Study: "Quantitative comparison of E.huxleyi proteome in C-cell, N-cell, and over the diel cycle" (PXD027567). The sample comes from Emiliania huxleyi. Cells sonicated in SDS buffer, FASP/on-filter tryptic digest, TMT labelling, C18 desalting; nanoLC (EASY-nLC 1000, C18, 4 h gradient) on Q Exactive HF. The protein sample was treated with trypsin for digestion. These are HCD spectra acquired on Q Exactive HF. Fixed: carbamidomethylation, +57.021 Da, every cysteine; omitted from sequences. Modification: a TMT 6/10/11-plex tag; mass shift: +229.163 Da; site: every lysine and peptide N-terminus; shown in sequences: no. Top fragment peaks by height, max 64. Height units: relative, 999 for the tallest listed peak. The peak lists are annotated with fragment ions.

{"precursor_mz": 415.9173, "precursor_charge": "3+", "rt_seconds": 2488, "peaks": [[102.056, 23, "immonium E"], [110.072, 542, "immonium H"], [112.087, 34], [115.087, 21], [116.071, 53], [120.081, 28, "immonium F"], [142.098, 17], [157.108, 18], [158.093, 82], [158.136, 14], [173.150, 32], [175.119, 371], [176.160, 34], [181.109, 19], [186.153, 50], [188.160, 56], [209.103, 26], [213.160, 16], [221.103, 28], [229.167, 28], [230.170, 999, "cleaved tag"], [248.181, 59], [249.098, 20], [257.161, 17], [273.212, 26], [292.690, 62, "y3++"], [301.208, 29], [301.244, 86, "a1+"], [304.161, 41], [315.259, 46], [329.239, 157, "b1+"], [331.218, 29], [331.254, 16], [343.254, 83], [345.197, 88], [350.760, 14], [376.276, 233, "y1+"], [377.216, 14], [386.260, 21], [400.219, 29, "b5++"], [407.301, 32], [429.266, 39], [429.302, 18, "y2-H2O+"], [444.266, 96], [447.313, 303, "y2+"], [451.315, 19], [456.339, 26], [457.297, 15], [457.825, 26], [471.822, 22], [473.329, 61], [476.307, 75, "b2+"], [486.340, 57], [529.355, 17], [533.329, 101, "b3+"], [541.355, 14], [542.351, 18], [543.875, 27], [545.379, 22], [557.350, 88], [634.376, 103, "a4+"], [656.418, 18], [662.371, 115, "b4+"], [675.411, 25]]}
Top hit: VFGEHAK
Probability correct: 0.99
Modified residues: only the fixed ones
Calculated mass: 1244.7283 Da
Precursor mass error: +1.4 ppm
Backbone bonds with an ion: 6 of 6
Order not shown by the fragments: none